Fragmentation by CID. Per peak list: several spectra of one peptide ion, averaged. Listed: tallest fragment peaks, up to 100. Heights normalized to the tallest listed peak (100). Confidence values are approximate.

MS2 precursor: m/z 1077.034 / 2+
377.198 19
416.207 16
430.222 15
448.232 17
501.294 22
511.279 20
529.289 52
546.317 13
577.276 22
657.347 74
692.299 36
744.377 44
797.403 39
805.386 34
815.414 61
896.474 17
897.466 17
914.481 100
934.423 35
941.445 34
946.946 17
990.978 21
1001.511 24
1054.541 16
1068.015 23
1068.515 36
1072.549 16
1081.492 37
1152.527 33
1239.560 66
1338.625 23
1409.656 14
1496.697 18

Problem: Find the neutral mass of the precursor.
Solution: Subtract 1.00728 from the m/z and multiply the result by 2: 2152.053 Da.

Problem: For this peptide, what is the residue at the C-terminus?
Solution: K = lysine.

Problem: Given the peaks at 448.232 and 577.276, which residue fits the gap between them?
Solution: Gap 129.044: glutamate (E), residue mass 129.043.

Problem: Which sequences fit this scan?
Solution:
1. TAVSGLQSAVSAFELDEATEK (confidence 99%)

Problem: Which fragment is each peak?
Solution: [(914.481, "b10"), (657.347, "b7"), (1239.560, "y11"), (815.414, "b9"), (529.289, "b6"), (744.377, "b8"), (797.403, "b9-18"), (1081.492, "y9"), (692.299, "y6"), (1068.515, "precursor-17^2+"), (934.423, "y8"), (941.445, "y18^2+"), (805.386, "y7"), (1152.527, "y10"), (1001.511, "b11"), (1068.015, "precursor-18^2+"), (1338.625, "y12"), (501.294, "a6"), (577.276, "y5"), (990.978, "y19^2+"), (511.279, "b6-18"), (377.198, "y3"), (1496.697, "y14"), (897.466, "b10-18 iso1"), (896.474, "b10-18"), (448.232, "y4"), (416.207, "b5"), (1054.541, "b12-18"), (1072.549, "b12"), (430.222, "y4-18"), (1409.656, "y13")]

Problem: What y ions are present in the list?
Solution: y3, y4, y5, y6, y7, y8, y9, y10, y11, y12, y13, y14, y18 and y19.

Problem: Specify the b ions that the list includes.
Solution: b5, b6, b7, b8, b9, b10, b11 and b12.

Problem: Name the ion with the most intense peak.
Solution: m/z 914.481 is labelled b10, which refers to the first 10 residues (TAVSGLQSAV), charge 1+.